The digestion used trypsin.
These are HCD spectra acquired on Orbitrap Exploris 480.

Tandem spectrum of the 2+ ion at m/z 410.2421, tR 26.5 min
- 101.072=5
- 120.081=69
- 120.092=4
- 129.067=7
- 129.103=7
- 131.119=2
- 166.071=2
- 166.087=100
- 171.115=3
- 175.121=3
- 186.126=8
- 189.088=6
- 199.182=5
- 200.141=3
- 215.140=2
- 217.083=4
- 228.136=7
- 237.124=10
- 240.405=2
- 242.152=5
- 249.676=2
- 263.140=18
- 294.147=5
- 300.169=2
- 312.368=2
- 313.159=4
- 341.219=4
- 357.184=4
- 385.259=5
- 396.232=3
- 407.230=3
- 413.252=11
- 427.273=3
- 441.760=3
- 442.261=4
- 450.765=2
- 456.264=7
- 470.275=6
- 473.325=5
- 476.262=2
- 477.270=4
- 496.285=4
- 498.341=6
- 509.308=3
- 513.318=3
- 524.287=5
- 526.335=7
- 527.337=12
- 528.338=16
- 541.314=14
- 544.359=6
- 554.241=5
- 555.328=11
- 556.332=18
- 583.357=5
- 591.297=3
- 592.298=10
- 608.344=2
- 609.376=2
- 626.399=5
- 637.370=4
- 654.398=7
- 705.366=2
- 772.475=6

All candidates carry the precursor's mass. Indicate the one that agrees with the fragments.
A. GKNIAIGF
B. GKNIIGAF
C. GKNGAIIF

GKNIIGAF (B). b and y ions that find a matching peak: 6 for A, 10 for B and 6 for C.

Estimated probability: 98%
Assigned peaks: 101.07 (int GA-28) | 120.08 (imm F) | 129.07 (int GA) | 166.09 (y(1)) | 171.12 (int IG) | 186.13 (b(2)) | 200.14 (int NI-28) | 228.14 (int NI) | 237.12 (y(2)) | 242.15 (int IGA) | 294.15 (y(3)) | 300.17 (b(3)) | 341.22 (int NII) | 385.26 (a(4)) | 396.23 (b(4)-17) | 407.23 (y(4)) | 413.25 (b(4)) | 498.34 (a(5)) | 509.31 (b(5)-17) | 526.34 (b(5)) | 583.36 (b(6)) | 626.40 (a(7)) | 637.37 (b(7)-17) | 654.40 (b(7))